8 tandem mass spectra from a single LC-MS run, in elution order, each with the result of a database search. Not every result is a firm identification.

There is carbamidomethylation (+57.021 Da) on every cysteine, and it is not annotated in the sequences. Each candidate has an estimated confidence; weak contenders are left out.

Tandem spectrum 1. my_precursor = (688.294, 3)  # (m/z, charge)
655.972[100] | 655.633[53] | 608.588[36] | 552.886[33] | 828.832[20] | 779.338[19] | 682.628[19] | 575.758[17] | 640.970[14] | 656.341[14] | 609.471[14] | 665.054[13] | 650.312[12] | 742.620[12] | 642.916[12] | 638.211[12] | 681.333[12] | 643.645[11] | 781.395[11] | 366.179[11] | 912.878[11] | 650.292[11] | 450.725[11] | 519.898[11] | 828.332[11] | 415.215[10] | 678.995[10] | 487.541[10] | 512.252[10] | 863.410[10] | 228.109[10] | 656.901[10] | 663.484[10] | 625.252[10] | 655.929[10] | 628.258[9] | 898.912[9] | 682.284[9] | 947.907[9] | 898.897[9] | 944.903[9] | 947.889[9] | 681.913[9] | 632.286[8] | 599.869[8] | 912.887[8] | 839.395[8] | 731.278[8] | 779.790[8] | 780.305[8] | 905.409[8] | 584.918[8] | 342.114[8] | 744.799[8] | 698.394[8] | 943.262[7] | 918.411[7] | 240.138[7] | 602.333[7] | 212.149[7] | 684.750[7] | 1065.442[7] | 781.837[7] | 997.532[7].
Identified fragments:
m/z 342.114: y2
m/z 731.278: y13++
m/z 779.790: y14++
m/z 828.332: y15++
m/z 608.588: y17+++
m/z 947.889: y18++
m/z 240.138: b3
m/z 602.333: b7
m/z 779.338: y15-H3PO4++
m/z 898.897: y18-H3PO4++
m/z 655.633: p-H3PO4+++
m/z 682.284: p-H2O+++
m/z 682.628: p-NH3+++
m/z 655.972: p-H3PO4+++ isotope
m/z 828.832: y15++ isotope
Sequence: APAPAPPPSGSTSCGDRDS[+79.9663]R
Posterior probability: 0.35
Alternatives: APAPAPPPSGSTS[+79.9663]CGDRDSR (prob. 0.15); APAPAPPPS[+79.9663]GSTSCGDRDSR (prob. 0.15); APAPAPPPSGS[+79.9663]TSCGDRDSR (prob. 0.15)
The doubt is over which residue is modified.

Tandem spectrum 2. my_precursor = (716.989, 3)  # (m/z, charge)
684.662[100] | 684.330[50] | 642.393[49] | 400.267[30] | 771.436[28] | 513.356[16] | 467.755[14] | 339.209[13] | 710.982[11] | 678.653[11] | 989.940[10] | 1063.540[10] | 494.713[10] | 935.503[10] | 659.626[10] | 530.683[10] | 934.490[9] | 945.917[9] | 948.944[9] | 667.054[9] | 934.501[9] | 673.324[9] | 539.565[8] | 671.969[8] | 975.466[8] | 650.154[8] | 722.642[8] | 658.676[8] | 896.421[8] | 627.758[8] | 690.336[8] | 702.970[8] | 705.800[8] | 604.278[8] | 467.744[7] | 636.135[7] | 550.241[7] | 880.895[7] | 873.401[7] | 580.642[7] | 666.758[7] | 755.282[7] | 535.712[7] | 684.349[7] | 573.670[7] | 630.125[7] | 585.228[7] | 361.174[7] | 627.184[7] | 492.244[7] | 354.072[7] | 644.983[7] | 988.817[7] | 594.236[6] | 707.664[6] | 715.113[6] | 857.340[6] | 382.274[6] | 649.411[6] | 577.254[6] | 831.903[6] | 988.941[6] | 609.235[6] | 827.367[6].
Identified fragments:
m/z 400.267: y3
m/z 513.356: y4
m/z 642.393: y5
m/z 771.436: y6
m/z 934.501: y7
m/z 467.755: y7++
m/z 1063.540: y8
m/z 880.895: y14++
m/z 988.941: y16++
m/z 659.626: y16+++
m/z 831.903: y14-H3PO4++
m/z 896.421: y15-H3PO4++
m/z 975.466: y17-H3PO4++
m/z 684.330: p-H3PO4+++
m/z 710.982: p-H2O+++
m/z 354.072: internal-S[+79.9663]EG
m/z 684.662: p-H3PO4+++ isotope
m/z 935.503: y7 isotope
Sequence: TASETRS[+79.9663]EGSEYEEIPKR
Posterior probability: 0.50
Alternatives: TASETRSEGS[+79.9663]EYEEIPKR (prob. 0.30); TASET[+79.9663]RSEGSEYEEIPKR (prob. 0.15)
The doubt is over which residue is modified.
Protein match: Protein PRRC2A (PRRC2A, P48634) | Protein positions: 1083-1100

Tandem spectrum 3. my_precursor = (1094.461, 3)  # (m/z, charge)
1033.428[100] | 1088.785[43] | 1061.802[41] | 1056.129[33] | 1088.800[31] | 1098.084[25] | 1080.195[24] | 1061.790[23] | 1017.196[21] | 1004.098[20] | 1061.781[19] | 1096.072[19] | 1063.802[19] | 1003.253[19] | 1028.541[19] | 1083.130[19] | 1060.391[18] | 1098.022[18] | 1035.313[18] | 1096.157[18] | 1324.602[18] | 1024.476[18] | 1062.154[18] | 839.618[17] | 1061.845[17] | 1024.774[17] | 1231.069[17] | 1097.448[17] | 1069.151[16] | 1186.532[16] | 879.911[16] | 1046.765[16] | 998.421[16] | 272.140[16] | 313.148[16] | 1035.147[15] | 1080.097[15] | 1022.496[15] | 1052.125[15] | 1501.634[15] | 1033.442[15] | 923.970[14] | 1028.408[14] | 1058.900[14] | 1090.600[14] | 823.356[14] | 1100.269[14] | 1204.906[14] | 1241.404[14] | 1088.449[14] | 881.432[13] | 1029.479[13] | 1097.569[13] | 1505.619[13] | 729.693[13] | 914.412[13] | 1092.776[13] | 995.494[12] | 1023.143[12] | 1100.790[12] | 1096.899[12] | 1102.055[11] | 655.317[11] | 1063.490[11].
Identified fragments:
m/z 1505.619: y29++
m/z 881.432: b10
m/z 995.494: b11
m/z 823.356: b17++
m/z 879.911: b18++
m/z 914.412: b19-H3PO4++
m/z 1061.802: p-H3PO4+++
m/z 1088.449: p-H2O+++
m/z 1088.785: p-NH3+++
Sequence: SPSPSSPAAVNHHSSSDIS[+79.9663]PVSNESTSSS[+79.9663]PGK
Posterior probability: 0.10
Alternatives: SPSPSSPAAVNHHSSSDIS[+79.9663]PVS[+79.9663]NESTSSSPGK (prob. 0.05); SPSPSSPAAVNHHSSSDIS[+79.9663]PVSNES[+79.9663]TSSSPGK (prob. 0.05); SPSPSSPAAVNHHSSSDIS[+79.9663]PVSNESTSS[+79.9663]SPGK (prob. 0.05)
The doubt is over which residue is modified.

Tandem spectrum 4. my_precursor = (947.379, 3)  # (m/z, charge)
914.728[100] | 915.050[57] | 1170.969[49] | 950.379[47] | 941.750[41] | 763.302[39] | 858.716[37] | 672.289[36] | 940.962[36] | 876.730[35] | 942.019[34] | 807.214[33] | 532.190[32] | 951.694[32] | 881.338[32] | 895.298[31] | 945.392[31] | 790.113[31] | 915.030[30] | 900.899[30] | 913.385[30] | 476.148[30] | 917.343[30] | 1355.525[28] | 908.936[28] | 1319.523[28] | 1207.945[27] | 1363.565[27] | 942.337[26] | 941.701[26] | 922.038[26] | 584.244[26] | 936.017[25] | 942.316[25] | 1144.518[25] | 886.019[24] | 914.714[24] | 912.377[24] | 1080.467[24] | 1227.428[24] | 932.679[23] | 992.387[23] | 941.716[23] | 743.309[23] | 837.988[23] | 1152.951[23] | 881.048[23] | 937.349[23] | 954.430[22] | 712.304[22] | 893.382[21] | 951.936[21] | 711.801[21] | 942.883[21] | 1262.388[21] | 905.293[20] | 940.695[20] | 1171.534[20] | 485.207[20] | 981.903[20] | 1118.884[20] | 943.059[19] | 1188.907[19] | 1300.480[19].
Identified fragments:
m/z 584.244: y4
m/z 1080.467: y19++
m/z 914.714: p-H3PO4+++
m/z 941.701: p-NH3+++
m/z 915.050: p-H3PO4+++ isotope
Sequence: S[+79.9663]PDEATAADQESEDDLSASRTS[+79.9663]LER
Posterior probability: 0.15
Alternatives: S[+79.9663]PDEATAADQES[+79.9663]EDDLSASRTSLER (prob. 0.10); S[+79.9663]PDEATAADQESEDDLSAS[+79.9663]RTSLER (prob. 0.10); S[+79.9663]PDEATAADQESEDDLS[+79.9663]ASRTSLER (prob. 0.10)
The doubt is over which residue is modified.

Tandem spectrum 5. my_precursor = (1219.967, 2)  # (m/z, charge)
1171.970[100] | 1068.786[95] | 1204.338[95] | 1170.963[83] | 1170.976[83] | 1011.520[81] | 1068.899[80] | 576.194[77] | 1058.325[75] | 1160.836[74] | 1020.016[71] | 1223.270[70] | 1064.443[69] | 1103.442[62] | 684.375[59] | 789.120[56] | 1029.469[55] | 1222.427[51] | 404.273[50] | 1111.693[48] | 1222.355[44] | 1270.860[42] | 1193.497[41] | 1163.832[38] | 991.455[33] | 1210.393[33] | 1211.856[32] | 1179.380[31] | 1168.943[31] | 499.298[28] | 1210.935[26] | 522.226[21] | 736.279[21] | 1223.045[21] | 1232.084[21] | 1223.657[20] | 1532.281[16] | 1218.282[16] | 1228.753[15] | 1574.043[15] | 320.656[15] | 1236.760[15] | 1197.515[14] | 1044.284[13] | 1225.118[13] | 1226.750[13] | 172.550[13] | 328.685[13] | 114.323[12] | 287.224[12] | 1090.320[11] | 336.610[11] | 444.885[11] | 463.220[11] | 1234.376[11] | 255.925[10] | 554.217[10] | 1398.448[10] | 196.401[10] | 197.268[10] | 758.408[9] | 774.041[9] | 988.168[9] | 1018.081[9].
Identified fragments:
m/z 499.298: y4
m/z 991.455: y8
m/z 1193.497: y10
m/z 1170.976: p-H3PO4++
Sequence: NESEDNKFS[+79.9663]DDSDDDFVQPR
Posterior probability: 0.45
Alternatives: NES[+79.9663]EDNKFSDDSDDDFVQPR (prob. 0.10); NESEDNKFSDDS[+79.9663]DDDFVQPR (prob. 0.05)
The doubt is over which residue is modified.

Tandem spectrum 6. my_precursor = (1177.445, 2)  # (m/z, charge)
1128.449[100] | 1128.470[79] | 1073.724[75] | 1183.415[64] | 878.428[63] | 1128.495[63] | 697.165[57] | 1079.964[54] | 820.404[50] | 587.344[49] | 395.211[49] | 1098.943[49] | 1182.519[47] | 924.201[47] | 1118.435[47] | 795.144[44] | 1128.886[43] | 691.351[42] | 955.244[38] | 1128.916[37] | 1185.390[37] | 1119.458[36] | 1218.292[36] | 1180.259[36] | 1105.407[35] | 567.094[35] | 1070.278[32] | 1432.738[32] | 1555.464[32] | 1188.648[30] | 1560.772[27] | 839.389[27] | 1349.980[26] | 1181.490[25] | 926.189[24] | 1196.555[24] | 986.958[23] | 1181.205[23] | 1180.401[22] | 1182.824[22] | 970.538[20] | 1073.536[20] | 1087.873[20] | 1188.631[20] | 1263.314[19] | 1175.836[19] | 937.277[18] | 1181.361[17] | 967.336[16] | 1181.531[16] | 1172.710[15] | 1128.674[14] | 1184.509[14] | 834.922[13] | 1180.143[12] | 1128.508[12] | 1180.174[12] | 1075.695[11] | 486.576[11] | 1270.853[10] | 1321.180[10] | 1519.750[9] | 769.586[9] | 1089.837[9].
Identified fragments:
m/z 691.351: y5
m/z 820.404: y6
m/z 1073.536: y9
m/z 795.144: b6
m/z 924.201: b7
m/z 697.165: b6-H3PO4
m/z 955.244: b8-H3PO4
m/z 1070.278: b9-H3PO4
m/z 1263.314: b10-H2O
m/z 1128.449: p-H3PO4++
Sequence: S[+79.9663]DS[+79.9663]ESEEEDLPVGEEVCKR
Posterior probability: 0.40
Alternatives: S[+79.9663]DSES[+79.9663]EEEDLPVGEEVCKR (prob. 0.40); SDS[+79.9663]ES[+79.9663]EEEDLPVGEEVCKR (prob. 0.05)
The doubt is over which residue is modified.
Protein match: Insulin receptor substrate 4 (IRS4, O14654) | Protein positions: 64-82

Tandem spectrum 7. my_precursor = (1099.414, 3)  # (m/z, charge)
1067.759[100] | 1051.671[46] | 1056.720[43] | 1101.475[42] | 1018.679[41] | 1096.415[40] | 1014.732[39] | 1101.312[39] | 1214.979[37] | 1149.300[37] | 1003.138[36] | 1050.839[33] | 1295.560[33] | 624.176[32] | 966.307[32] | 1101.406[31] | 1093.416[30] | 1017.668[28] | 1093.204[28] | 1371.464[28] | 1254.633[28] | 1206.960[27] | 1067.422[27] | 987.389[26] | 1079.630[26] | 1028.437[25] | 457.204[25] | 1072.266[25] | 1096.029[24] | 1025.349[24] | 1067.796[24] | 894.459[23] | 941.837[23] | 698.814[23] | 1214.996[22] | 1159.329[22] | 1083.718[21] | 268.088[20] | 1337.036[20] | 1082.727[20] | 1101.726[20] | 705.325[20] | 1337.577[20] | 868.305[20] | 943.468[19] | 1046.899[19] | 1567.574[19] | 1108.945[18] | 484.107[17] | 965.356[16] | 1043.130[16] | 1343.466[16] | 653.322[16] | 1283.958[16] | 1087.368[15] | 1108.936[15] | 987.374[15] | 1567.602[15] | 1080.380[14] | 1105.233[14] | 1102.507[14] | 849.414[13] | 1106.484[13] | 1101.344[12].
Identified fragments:
m/z 1108.936: y19++
m/z 1214.979: y21++
m/z 1337.036: y23++
m/z 624.176: b5
m/z 868.305: b7
m/z 965.356: b8
m/z 1080.380: b9
m/z 1093.416: p-H2O+++
Sequence: CSSCEPFPDGATNNLSRSNSDES[+79.9663]NFS[+79.9663]EK
Posterior probability: 0.15
Alternatives: CSSCEPFPDGATNNLSRSNS[+79.9663]DESNFS[+79.9663]EK (prob. 0.10); CSSCEPFPDGATNNLSRSNS[+79.9663]DES[+79.9663]NFSEK (prob. 0.05); CSSCEPFPDGATNNLS[+79.9663]RSNSDESNFS[+79.9663]EK (prob. 0.05)
The doubt is over which residue is modified.

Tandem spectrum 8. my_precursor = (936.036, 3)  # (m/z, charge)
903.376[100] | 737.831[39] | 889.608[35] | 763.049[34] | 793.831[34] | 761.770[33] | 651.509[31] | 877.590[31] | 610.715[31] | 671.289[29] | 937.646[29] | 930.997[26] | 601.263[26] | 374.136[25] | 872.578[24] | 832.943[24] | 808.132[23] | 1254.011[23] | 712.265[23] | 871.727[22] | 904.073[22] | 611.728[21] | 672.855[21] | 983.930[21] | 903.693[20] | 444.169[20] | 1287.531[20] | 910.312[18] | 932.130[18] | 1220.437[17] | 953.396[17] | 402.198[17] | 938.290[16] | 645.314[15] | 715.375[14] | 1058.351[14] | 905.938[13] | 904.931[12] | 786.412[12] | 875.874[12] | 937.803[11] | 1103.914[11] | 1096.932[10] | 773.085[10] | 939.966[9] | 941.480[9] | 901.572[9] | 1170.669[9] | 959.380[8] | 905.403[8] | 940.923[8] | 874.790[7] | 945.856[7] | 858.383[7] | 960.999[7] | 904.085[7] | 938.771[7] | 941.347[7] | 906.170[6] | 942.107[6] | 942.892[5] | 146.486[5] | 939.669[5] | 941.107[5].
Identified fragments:
m/z 910.312: y7
m/z 1220.437: y9
m/z 610.715: y9++
m/z 1103.914: y17++
m/z 1287.531: b11
m/z 793.831: b14++
m/z 402.198: y4-H3PO4
m/z 645.314: y6-H3PO4
m/z 959.380: y8-H3PO4
m/z 903.376: p-H3PO4+++
Sequence: GRAEGEWEDQEALDYFS[+79.9663]DKES[+79.9663]GK
Posterior probability: 0.85
Molecular formula: C113H166N30O50P2 | Calculated monoisotopic mass: 2805.0844 Da | Protein match: Bcl-2-associated transcription factor 1 (BCLAF1, Q9NYF8) | Protein positions: 369-391 | Residues whose order the peaks leave open: G1-E6, W7-E11, A12-D14, Y15-F16, S17-K23

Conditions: Origin (species): Homo sapiens. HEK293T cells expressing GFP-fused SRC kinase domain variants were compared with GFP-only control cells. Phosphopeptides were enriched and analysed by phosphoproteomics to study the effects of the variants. Experimental condition: strain: HEK293T; material: cell lysate; extract: TiO2 phosphopeptide enrichment; genotype: GFP only (control). The protein sample was treated with trypsin for digestion.